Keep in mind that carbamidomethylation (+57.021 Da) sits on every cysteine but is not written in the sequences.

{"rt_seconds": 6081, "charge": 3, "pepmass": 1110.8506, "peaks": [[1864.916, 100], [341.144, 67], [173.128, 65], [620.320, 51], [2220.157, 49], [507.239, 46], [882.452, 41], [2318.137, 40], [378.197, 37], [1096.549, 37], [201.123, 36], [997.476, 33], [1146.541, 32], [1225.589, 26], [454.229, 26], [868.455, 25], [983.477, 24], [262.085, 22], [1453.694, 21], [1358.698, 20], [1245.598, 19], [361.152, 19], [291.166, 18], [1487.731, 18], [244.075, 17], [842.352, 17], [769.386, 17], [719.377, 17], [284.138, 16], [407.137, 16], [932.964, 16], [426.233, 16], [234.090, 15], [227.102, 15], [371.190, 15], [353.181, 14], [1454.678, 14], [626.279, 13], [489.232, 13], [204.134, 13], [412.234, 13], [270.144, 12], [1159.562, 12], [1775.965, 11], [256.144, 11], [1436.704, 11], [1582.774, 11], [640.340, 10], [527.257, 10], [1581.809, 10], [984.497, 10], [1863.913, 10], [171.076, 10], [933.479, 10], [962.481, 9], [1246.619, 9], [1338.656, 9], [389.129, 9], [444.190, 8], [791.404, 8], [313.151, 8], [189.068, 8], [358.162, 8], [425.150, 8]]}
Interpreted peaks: 204.134 = y2, 291.166 = y3, 378.197 = y4, 507.239 = y5, 620.320 = y6, 719.377 = y7, 882.452 = y8, 997.476 = y9, 1096.549 = y10, 1225.589 = y11, 1338.656 = y12, 1453.694 = y13, 1581.809 = y14, 791.404 = y14²⁺, 1864.916 = y16, 932.964 = y16²⁺, 2318.137 = y20, 1159.562 = y20²⁺, 1245.598 = y22²⁺, 201.123 = b2, 361.152 = b3, 489.232 = y5-H2O, 444.190 = b4-H2O, 173.128 = a2, 227.102 = internal PE, 234.090 = internal CT-CO, 244.075 = internal CT-H2O, 256.144 = internal PW-CO, 262.085 = internal CT, 284.138 = internal PW, 341.144 = internal PEN, 358.162 = internal DLE, 389.129 = internal SEGD, 407.137 = internal CTY-H2O, 412.234 = internal PWK, 425.150 = internal CTY, 454.229 = internal PENI, 527.257 = internal PWKD, 640.340 = internal PWKDL, 769.386 = internal PWKDLE
Sequence: SICTYSEGDPENIPWKDLEVDYVIESSGK (confident)
Modified residues: only the fixed ones
Elemental formula: C146H220N34O53S
Error: +0.4 ppm
Share of listed intensity explained: 72%
Bond coverage: 18 of 28
Order not shown by the fragments: S1-I2, T4-E7, G8-D9, P10-I13, P14-W15, G28-K29

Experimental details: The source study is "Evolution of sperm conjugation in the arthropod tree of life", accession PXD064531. Recorded for this sample: organism: Cuerna striata; material: spermatostyles (pooled from several males); extract: SDS-PAGE gel slice, in-gel tryptic digest; fraction: gel slice 4. The digesting enzyme was trypsin. What were the spectra measured on? Orbitrap Fusion Lumos.